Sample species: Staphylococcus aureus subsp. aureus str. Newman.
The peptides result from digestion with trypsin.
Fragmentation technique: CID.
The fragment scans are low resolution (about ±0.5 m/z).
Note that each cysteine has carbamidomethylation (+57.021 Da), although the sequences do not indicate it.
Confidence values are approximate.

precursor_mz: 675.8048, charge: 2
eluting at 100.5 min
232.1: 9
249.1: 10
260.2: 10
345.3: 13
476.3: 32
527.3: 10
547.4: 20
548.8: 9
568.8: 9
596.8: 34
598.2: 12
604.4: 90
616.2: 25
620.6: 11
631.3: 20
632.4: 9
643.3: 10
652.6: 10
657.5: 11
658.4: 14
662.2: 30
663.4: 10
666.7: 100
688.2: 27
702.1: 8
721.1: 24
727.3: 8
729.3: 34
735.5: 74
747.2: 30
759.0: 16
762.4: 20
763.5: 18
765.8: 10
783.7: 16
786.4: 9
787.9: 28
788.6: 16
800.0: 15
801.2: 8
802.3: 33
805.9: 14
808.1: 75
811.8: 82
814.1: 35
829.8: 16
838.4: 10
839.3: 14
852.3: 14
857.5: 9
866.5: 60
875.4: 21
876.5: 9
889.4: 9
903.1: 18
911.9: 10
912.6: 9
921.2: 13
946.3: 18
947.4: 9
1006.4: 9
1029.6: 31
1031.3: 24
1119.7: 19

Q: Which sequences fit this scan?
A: ASYYMMGAMLGR
Probability correct: 99%
Alternatives: n/a

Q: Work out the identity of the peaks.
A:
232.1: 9 y2
249.1: 10 n/a
260.2: 10 n/a
345.3: 13 y3
476.3: 32 y4
527.3: 10 n/a
547.4: 20 y5
548.8: 9 n/a
568.8: 9 n/a
596.8: 34 y10^2
598.2: 12 b5-H2O
604.4: 90 y6
616.2: 25 b5
620.6: 11 n/a
631.3: 20 n/a
632.4: 9 n/a
643.3: 10 n/a
652.6: 10 n/a
657.5: 11 n/a
658.4: 14 n/a
662.2: 30 n/a
663.4: 10 n/a
666.7: 100 p-H2O^2
688.2: 27 n/a
702.1: 8 n/a
721.1: 24 n/a
727.3: 8 n/a
729.3: 34 b6-H2O
735.5: 74 y7
747.2: 30 b6
759.0: 16 n/a
762.4: 20 n/a
763.5: 18 n/a
765.8: 10 n/a
783.7: 16 n/a
786.4: 9 b7-H2O
787.9: 28 n/a
788.6: 16 n/a
800.0: 15 n/a
801.2: 8 n/a
802.3: 33 n/a
805.9: 14 n/a
808.1: 75 n/a
811.8: 82 n/a
814.1: 35 n/a
829.8: 16 n/a
838.4: 10 n/a
839.3: 14 n/a
852.3: 14 n/a
857.5: 9 b8-H2O
866.5: 60 y8
875.4: 21 b8
876.5: 9 b8 M+1
889.4: 9 n/a
903.1: 18 n/a
911.9: 10 n/a
912.6: 9 n/a
921.2: 13 n/a
946.3: 18 n/a
947.4: 9 n/a
1006.4: 9 b9
1029.6: 31 y9
1031.3: 24 n/a
1119.7: 19 b10

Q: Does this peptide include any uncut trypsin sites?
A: No missed cleavages.